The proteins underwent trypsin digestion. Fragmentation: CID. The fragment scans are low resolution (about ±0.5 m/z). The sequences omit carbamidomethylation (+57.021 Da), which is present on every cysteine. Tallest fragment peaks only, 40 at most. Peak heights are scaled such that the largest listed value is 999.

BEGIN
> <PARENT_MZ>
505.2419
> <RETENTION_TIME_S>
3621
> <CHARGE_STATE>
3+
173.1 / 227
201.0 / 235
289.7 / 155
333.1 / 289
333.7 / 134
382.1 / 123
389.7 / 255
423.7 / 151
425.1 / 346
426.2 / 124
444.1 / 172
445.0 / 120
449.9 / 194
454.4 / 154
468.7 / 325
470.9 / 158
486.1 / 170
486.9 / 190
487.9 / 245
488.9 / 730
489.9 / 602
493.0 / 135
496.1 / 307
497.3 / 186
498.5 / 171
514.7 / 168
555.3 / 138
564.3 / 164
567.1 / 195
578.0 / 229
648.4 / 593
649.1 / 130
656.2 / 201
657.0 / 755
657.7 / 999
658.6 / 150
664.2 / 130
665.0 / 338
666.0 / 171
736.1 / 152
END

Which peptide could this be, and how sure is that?
SIWVSYLSQCDR
Certainty: high
Competing matches: none close

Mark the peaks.
| m/z | ion |
|---|---|
| 201.0 | b2 |
| 289.7 | y4(2+) or y2 |
| 333.1 | y5(2+) |
| 389.7 | y6(2+) |
| 425.1 | b7(2+) |
| 449.9 | y3 |
| 468.7 | b8(2+) |
| 470.9 | y7(2+) |
| 486.1 | b4 |
| 514.7 | y8(2+) |
| 564.3 | y9(2+) |
| 578.0 | y4 |
| 657.7 | y10(2+) |
| 665.0 | y5 |
| 666.0 | y5+i |
| 736.1 | b6 |

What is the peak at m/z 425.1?
Ion: b7(2+). m/z: 425.1. Corresponds to the first 7 residues (SIWVSYL), charge 2+.

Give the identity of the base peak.
The ion observed at m/z 657.7 is y10(2+). It represents the last 10 residues (WVSYLSQCDR), charge 2+.